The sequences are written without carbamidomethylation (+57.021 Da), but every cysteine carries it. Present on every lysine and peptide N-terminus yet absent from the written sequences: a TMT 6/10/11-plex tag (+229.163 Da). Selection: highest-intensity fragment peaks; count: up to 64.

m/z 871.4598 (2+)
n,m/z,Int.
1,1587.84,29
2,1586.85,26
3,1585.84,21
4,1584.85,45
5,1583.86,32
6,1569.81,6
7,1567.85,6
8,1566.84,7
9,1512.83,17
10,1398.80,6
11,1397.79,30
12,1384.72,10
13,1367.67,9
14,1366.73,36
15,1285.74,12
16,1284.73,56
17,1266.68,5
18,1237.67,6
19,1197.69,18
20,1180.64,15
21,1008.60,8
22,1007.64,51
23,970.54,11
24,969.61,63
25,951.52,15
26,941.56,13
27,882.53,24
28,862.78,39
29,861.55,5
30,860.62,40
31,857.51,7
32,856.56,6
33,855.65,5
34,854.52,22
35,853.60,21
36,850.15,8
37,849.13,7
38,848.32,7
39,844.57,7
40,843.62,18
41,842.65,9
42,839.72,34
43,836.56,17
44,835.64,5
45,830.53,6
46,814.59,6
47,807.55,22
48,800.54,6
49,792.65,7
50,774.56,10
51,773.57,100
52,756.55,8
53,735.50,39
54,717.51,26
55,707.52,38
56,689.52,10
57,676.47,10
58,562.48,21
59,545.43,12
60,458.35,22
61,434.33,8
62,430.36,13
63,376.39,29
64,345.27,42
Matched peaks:
376.39,y1+
562.48,y3+
676.47,y4+
773.57,y5+
860.62,y6+
1007.64,y7+
1197.69,y8+
1284.73,y9+
1397.79,y10+
345.27,b1+
458.35,b2+
545.43,b3+
735.50,b4+
882.53,b5+
969.61,b6+
1180.64,b8+
1237.67,b9+
1366.73,b10+
756.55,y5-NH3+
842.65,y6-H2O+
843.62,y6-NH3+
1266.68,y9-H2O+
717.51,b4-H2O+
951.52,b6-H2O+
430.36,a2+
707.52,a4+
854.52,a5+
941.56,a6+
862.78,precursor-H2O++
774.56,y5+ 13C
844.57,y6-NH3+ 13C
861.55,y6+ 13C
970.54,b6+ 13C
1008.60,y7+ 13C
1285.74,y9+ 13C
1367.67,b10+ 13C
1398.80,y10+ 13C
Candidate sequences: {"DISW(kyn)FSPNGEK": "highly likely"}
Modifications: oxidation to kynurenine on W4 | Monoisotopic mass: 1740.9088 Da | Precursor error: -2.2 ppm | Share of listed intensity explained: 70% | Backbone bonds with an ion: 10 of 10 | From protein: Neural cell adhesion molecule 1 (Ncam1, P13595) | Organism: Mus musculus | Precursor neutral mass: 1740.905 Da

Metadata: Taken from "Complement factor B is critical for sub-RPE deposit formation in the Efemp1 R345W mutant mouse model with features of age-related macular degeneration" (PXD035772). Organism(s): Mus musculus. Proteolysis was carried out with trypsin. The spectra come from Orbitrap Fusion Lumos, and fragmentation was by CID. Fragments were measured at unit resolution, so match them within 0.5 m/z.